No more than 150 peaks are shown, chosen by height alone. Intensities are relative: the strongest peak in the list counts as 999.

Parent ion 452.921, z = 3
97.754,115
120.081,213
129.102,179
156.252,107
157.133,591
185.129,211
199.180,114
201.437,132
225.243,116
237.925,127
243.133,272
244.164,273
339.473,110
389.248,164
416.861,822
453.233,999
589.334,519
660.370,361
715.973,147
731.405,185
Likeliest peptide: AIIEAQAAAETIR
Est. probability: 90%
Mods: none; Formula: C58H101N17O20; Calculated mass: 1355.7409 Da; Intensity explained: 40%; Cleavages seen: 5 of 12; From protein: Flotillin (SAMN05444388_10855, A0A1M5R9L7); Organism: Flavobacterium johnsoniae; Neutral mass: 1355.741 Da
Annotation: 389.248 is y3, 589.334 is y5, 660.370 is y6, 731.405 is y7, 185.129 is b2, 157.133 is a2, 243.133 is IE internal

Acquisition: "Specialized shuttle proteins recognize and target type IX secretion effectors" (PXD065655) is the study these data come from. Sample origin: Flavobacterium johnsoniae. Sample conditions: strain: CJ1827 (streptomycin-resistant derivative of ATCC 17061); material: cell lysate; medium: Casitone Yeast Extract (CYE); extract: anti-GFP co-immunoprecipitation after DSSO cross-linking. Proteolytic enzyme: trypsin. Acquisition instrument: Q Exactive Plus. Peaks come from MaxQuant's processed lists, in which most multiply charged fragments are given as 1+.